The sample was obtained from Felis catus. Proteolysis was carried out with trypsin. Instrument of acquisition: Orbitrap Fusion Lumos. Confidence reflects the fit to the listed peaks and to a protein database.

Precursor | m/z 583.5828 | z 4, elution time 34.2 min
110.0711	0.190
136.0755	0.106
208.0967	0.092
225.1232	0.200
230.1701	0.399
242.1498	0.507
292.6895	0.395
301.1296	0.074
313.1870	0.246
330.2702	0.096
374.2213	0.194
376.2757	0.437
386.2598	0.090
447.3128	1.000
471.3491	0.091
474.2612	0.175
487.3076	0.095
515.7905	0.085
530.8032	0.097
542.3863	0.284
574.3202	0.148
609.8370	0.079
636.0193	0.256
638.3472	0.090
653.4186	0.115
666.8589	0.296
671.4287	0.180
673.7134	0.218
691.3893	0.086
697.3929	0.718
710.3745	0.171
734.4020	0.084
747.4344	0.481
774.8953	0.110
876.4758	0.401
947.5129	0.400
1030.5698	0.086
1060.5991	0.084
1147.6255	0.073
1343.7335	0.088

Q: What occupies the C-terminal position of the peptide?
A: Residue: lysine (K).

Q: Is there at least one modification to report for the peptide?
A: Yes, the following: a TMT 6/10/11-plex tag on K5 and a TMT 6/10/11-plex tag on K18.

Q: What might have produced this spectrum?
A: LQALK(tmt)ESGGASLAEYHAK(tmt)
Reliability: firm
Alternatives: none close

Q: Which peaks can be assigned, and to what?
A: [(376.2757, "y1"), (447.3128, "y2"), (292.6895, "y3++"), (747.4344, "y4"), (374.2213, "y4++"), (876.4758, "y5"), (947.5129, "y6"), (474.2612, "y6++"), (1060.5991, "y7"), (530.8032, "y7++"), (1147.6255, "y8"), (574.3202, "y8++"), (609.8370, "y9++"), (638.3472, "y10++"), (666.8589, "y11++"), (710.3745, "y12++"), (774.8953, "y13++"), (636.0193, "y14+++"), (673.7134, "y15+++"), (697.3929, "y16+++"), (242.1498, "b2"), (313.1870, "b3"), (225.1232, "b2-NH3"), (301.1296, "internal YH"), (471.3491, "internal LK(tmt)"), (487.3076, "internal K(tmt)E"), (542.3863, "internal ALK(tmt)"), (671.4287, "internal ALK(tmt)E"), (110.0711, "imm(H)"), (136.0755, "imm(Y)"), (230.1701, "intact tag")]